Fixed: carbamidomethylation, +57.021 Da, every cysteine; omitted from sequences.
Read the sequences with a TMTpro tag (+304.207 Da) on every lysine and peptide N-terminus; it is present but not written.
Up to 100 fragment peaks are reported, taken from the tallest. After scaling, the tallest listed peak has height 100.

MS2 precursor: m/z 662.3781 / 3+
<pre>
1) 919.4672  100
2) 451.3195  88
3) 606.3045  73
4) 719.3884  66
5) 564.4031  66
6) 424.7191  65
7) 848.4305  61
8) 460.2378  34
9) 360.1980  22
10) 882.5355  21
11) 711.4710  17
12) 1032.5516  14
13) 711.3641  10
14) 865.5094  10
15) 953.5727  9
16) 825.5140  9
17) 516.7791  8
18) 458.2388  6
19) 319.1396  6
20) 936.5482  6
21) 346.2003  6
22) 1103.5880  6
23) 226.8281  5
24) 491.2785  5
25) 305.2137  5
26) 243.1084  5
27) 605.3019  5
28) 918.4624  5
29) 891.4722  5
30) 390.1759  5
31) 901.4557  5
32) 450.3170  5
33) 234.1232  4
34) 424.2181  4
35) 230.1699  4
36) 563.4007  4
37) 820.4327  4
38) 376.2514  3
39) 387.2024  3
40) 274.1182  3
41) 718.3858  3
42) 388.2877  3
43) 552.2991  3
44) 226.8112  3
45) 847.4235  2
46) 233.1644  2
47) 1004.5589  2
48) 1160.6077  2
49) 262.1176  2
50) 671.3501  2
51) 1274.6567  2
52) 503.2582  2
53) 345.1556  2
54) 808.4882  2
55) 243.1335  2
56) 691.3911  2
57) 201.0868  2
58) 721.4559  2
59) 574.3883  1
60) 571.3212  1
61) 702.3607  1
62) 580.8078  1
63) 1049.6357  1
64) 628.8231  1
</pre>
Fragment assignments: 201.09 -> int EA; 234.12 -> int NF-CO; 243.11 -> int AGN; 243.13 -> int IE; 262.12 -> int NF; 305.21 -> tag ion; 319.14 -> int GNF; 376.25 -> b1; 390.18 -> int AGNF; 451.32 -> y1; 491.28 -> b2; 564.40 -> y2; 606.30 -> b3; 691.39 -> a4; 711.47 -> y3; 719.39 -> b4; 808.49 -> y4-NH3; 820.43 -> a5; 825.51 -> y4; 848.43 -> b5; 865.51 -> y5-NH3; 882.54 -> y5; 891.47 -> a6; 901.46 -> b6-H2O; 919.47 -> b6; 936.55 -> y6-NH3; 953.57 -> y6; 1004.56 -> a7; 1032.55 -> b7; 1049.64 -> y7-NH3; 1103.59 -> b8; 1160.61 -> b9; 1274.66 -> b10
Proposed peptide: ADDIEALAGNFIK
Confidence: 99%
Mods: only the fixed ones
Molecular formula: C77[13C]14H147N17[15N]4O27
Explained intensity: 74%
Bonds covered: 12 of 12
Protein: Acetoacetate metabolism regulatory protein atoC (atoC, Q6MMW8)
Position in protein: 323-335
Precursor neutral mass: 1984.112 Da

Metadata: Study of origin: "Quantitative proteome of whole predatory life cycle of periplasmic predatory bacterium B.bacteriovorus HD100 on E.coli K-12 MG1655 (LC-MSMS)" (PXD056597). Origin (species): Bdellovibrio bacteriovorus HD100. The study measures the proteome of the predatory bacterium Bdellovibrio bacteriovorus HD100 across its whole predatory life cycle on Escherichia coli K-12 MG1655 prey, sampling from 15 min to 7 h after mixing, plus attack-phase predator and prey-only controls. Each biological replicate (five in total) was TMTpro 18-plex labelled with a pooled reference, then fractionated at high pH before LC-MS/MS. Sample conditions: strain: HD100 and K-12 MG1655; material: cell pellet; genotype: wild type; medium: Ca/HEPES buffer. Digestion was done with trypsin. Instrument: Orbitrap Fusion Lumos.